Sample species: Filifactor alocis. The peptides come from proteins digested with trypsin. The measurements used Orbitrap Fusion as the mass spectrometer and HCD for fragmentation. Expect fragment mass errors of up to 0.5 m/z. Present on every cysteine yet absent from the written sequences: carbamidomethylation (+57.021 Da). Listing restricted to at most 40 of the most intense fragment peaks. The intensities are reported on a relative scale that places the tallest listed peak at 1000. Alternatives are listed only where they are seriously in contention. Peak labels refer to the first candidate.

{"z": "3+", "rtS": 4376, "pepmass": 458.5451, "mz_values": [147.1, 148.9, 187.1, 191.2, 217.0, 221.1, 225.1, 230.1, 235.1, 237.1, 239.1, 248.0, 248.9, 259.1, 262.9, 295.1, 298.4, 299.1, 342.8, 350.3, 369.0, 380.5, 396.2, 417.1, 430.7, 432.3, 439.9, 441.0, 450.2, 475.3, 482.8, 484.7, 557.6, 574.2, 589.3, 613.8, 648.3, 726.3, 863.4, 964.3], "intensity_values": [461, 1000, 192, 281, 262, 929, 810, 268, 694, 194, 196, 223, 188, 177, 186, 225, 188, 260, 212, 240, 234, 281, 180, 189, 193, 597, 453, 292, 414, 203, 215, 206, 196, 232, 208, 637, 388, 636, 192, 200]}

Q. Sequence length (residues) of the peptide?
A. Peptide length = 11 residues.

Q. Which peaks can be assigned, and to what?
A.
m/z 147.1: y1
m/z 230.1: y2-H2O
m/z 235.1: a2
m/z 248.0: y2
m/z 262.9: b2
m/z 432.3: y7²⁺
m/z 450.2: y4
m/z 482.8: y8²⁺
m/z 613.8: y10²⁺
m/z 648.3: b5
m/z 726.3: y6
m/z 863.4: y7
m/z 964.3: y8

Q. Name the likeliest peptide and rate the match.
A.
* FDFTHFEAMTK: 99%

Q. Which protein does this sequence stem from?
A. Alanine--tRNA ligase (alaS, D6GRR3), residues 600 to 610.

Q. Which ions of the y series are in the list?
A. y1, y2, y4, y6, y7, y8 and y10.